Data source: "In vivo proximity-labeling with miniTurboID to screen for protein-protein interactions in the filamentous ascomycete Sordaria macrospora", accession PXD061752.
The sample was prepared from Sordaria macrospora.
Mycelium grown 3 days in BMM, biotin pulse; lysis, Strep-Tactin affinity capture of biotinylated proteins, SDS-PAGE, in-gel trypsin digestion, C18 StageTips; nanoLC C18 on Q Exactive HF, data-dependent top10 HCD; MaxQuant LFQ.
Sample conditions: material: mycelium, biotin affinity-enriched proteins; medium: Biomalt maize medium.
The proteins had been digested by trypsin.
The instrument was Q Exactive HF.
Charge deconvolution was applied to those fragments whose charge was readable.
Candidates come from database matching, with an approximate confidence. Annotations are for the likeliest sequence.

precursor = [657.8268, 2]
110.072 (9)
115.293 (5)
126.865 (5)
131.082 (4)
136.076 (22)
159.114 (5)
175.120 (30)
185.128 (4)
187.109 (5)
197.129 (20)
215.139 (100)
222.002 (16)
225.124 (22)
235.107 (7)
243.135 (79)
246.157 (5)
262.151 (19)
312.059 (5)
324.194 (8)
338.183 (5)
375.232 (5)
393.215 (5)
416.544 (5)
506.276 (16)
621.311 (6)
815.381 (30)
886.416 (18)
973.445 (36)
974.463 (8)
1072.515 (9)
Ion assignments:
- 110.072: immonium H
- 175.120: y1+
- 187.109: internal VS
- 215.139: a2+
- 225.124: b2-H2O+
- 243.135: b2+
- 324.194: b3-H2O+
- 375.232: y3+
- 506.276: y4+
- 621.311: y5+
- 815.381: y7+
- 886.416: y8+
- 973.445: y9+
- 1072.515: y10+
Candidate: ELVSAGHDMSLR, 99%
Mods: none
Calculated mass: 1313.6398 Da
Mass error: -0.6 ppm
Cleavages seen: 8 of 11
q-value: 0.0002
Organism: Sordaria macrospora